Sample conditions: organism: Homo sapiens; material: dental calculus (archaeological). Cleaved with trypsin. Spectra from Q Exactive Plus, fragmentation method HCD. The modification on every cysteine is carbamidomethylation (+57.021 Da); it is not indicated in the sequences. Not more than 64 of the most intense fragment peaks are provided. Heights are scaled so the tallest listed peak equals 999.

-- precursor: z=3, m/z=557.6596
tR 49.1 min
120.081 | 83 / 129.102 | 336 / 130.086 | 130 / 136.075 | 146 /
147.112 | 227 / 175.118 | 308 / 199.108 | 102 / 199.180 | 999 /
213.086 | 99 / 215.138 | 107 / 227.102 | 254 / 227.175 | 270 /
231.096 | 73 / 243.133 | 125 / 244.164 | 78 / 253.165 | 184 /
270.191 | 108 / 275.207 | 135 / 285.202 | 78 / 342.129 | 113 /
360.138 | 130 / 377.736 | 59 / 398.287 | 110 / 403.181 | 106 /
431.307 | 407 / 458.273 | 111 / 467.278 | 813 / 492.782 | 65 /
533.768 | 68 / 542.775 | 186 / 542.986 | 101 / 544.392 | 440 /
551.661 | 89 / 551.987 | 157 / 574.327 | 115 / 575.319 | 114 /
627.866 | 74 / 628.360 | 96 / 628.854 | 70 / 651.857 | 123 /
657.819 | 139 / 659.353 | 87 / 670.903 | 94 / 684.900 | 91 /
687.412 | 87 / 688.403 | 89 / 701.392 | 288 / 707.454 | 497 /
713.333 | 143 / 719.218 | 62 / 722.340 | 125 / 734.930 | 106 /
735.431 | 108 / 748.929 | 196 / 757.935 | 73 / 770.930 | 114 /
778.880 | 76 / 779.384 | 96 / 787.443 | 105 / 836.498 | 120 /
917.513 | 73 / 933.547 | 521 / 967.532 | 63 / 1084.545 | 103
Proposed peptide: LRVQTRTQ(+0.98)IASLQR 90%; or LRVQ(+0.98)TRTQIASLQR 5%
Localization is not certain.
Precursor error: -1.1 ppm
Cleavages seen: 8 of 13
Order not shown by the fragments: L1-R2, Q4-R6, T7-Q8, A10-S11
Fragment annotation for the leading candidate:
y1	175.118
b2-17	253.165
b2	270.191
b6^2	377.736
b8^2	492.782
precursor-18^3	551.661
precursor-17^3	551.987
y5	574.327
b11^2	628.360
y11^2	651.857
b12^2	684.900
y6	687.412
y12^2	701.392
b13^2	748.929
y13-17^2	770.930
b8-17	967.532